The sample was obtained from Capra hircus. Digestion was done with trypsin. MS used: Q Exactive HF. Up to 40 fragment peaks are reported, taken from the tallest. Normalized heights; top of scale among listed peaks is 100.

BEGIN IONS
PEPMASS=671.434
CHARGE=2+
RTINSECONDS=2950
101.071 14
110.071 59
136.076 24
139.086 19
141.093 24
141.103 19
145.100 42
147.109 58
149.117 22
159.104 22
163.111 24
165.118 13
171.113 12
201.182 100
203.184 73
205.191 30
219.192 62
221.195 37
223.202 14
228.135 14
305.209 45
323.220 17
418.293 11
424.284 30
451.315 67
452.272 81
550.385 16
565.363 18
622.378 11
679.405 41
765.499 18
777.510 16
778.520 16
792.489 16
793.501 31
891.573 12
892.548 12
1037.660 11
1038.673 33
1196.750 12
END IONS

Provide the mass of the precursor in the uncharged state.
1340.853 Da = 2 × (m/z − 1.00728).

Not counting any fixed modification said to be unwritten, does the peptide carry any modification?
Yes. On the peptide: an iTRAQ 8-plex tag on the N-terminus and an iTRAQ 8-plex tag on K7.

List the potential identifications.
(+304.21)-FLGGLVK(+304.21), 0.99

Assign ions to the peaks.
452.272	b1
451.315	y1
305.209	whole tag
679.405	b4
424.284	a1
565.363	b2
550.385	y2
792.489	b5
777.510	y5
228.135	internal LGG
622.378	b3

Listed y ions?
y1, y2 and y5.